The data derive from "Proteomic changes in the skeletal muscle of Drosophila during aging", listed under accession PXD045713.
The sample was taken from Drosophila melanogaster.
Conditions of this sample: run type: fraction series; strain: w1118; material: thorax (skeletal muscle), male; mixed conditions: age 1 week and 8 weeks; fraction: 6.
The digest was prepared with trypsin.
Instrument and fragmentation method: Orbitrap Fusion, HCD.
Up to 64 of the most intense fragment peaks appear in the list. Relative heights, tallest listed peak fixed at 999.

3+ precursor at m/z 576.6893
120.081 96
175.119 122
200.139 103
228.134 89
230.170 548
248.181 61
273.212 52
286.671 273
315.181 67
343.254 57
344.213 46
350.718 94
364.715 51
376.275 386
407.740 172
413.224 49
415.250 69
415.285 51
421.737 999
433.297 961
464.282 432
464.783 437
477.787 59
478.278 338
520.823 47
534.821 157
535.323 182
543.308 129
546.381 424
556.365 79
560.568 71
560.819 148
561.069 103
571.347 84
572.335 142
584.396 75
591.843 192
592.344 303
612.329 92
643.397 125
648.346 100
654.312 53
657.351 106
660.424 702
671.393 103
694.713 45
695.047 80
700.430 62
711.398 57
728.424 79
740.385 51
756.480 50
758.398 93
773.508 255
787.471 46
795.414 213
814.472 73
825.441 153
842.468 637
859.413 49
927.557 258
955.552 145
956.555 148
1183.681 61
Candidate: [TMT6plex]-RADGVNILNLGK[TMT6plex] 0.99
Elemental formula: C70[13C]8H136N20[15N]2O21
Precursor error: +0.1 ppm
Intensity explained: 68%
Bonds covered: 9 of 11
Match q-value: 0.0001
Residues the ladder does not order: R1-D3
Annotation: 421.737 = b6++, 433.297 = y2, 660.424 = y4, 842.468 = b6, 230.170 = tag ion, 546.381 = y3, 376.275 = y1, 478.278 = b7++, 286.671 = b3++, 927.557 = a7, 773.508 = y5, 591.843 = b9++, 535.323 = b8++ 13C, 534.821 = b8++, 825.441 = b6-NH3, 956.555 = b7 13C, 955.552 = b7, 572.335 = b3, 643.397 = y4-NH3, 200.139 = internal NI-CO, 612.329 = b4-NH3, 228.134 = internal NI, 728.424 = b5, 814.472 = a6, 315.181 = b4++, 700.430 = a5, 711.398 = b5-NH3, 415.285 = y2-H2O, 364.715 = b5++, 756.480 = y5-NH3, 413.224 = b6-NH3++